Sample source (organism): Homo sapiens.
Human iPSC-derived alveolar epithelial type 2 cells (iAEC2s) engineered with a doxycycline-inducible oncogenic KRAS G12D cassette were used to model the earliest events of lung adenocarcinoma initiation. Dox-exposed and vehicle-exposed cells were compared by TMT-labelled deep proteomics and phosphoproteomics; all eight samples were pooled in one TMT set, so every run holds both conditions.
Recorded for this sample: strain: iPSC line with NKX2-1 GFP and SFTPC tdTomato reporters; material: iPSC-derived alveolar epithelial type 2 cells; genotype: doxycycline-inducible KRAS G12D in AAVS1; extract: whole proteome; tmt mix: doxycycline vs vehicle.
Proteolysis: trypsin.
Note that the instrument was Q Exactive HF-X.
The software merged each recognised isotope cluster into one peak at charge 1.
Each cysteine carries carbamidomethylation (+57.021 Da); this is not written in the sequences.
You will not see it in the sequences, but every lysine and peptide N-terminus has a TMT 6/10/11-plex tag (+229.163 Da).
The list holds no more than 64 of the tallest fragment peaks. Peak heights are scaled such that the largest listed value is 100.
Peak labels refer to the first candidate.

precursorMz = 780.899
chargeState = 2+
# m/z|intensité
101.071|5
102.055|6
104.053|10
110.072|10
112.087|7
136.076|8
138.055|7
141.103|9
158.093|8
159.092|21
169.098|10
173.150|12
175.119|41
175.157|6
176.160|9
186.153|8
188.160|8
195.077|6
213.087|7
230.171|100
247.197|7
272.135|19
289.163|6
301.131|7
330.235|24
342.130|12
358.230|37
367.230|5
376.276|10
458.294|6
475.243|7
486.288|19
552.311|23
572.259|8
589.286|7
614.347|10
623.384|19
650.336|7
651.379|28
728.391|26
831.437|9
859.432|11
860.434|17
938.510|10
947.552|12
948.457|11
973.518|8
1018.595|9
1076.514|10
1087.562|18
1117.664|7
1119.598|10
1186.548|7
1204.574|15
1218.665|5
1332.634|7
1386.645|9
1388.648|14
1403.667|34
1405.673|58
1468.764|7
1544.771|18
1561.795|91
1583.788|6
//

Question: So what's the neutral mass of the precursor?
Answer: (m/z − 1.00728) × 2 = 1559.783 Da.

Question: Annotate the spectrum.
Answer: 175.12 (y(1)), 289.16 (y(2)), 475.24 (y(3)), 589.29 (y(4)), 358.23 (b(1)), 486.29 (b(2)), 614.35 (b(3)), 728.39 (b(5)), 859.43 (b(6)), 158.09 (y(1)-NH3), 272.14 (y(2)-NH3), 572.26 (y(4)-NH3), 1186.55 (y(10)-NH3), 330.24 (a(1)), 458.29 (a(2)), 831.44 (a(6)), 101.07 (imm. Q), 104.05 (imm. M), 112.09 (imm. R-NH3), 159.09 (imm. W), 230.17 (cleaved tag)

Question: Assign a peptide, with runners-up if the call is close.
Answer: QQQGGMINWNR, very strong

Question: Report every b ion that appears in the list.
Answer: b1, b2, b3, b5 and b6.